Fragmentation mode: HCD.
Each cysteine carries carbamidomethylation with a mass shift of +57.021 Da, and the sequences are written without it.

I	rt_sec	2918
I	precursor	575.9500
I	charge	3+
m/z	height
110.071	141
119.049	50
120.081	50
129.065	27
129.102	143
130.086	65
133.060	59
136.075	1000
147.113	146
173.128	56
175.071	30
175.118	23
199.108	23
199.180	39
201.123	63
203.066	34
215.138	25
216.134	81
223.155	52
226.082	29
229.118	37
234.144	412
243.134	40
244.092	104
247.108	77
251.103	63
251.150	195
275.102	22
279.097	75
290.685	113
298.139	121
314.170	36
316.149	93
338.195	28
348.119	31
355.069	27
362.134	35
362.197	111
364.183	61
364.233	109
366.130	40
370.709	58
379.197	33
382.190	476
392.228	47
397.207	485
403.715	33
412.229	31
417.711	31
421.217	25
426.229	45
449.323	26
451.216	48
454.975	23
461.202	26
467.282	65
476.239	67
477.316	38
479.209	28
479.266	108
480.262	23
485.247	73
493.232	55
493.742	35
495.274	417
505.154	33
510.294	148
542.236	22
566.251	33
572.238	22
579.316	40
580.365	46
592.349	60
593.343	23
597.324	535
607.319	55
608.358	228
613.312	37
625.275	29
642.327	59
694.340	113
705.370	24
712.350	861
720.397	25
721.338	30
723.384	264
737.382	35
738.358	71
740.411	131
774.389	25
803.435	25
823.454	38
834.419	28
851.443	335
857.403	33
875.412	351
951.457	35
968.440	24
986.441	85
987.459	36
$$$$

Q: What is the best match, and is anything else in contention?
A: MLHLIDQYDSLYSK
Est. probability: 0.90

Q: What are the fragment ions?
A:
147.113,y1+
234.144,y2+
397.207,y3+
199.108,y3++
510.294,y4+
597.324,y5+
712.350,y6+
875.412,y7+
382.190,b3+
495.274,b4+
608.358,b5+
723.384,b6+
362.197,b6++
851.443,b7+
426.229,b7++
129.102,y1-H2O+
130.086,y1-NH3+
216.134,y2-H2O+
379.197,y3-H2O+
579.316,y5-H2O+
694.340,y6-H2O+
857.403,y7-H2O+
986.441,y8-NH3+
493.232,y8-H2O++
364.183,b3-H2O+
705.370,b6-H2O+
834.419,b7-NH3+
417.711,b7-NH3++
467.282,a4+
580.365,a5+
823.454,a7+
173.128,int. SL-CO
175.071,int. DS-CO
201.123,int. SL
203.066,int. DS
223.155,int. LH-CO
229.118,int. ID
244.092,int. DQ
251.103,int. YS
251.150,int. LH
279.097,int. YD
298.139,int. DSL-H2O
316.149,int. DSL
348.119,int. YDS-H2O
364.233,int. LHL
366.130,int. YDS
451.216,int. SLYS
477.316,int. LHLI
479.209,int. YDSL
110.071,H immonium
136.075,Y immonium

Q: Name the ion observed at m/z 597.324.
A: The peak at m/z 597.324 is assigned to y5+, which represents the last 5 residues (SLYSK), charge 1+.

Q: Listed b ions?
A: b3, b4, b5, b6 and b7.

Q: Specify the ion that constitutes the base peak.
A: m/z 136.075: Y immonium, the immonium ion of tyrosine.

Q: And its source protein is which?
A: Volume-regulated anion channel subunit LRRC8E (LRRC8E, Q6NSJ5), residues 366 to 379.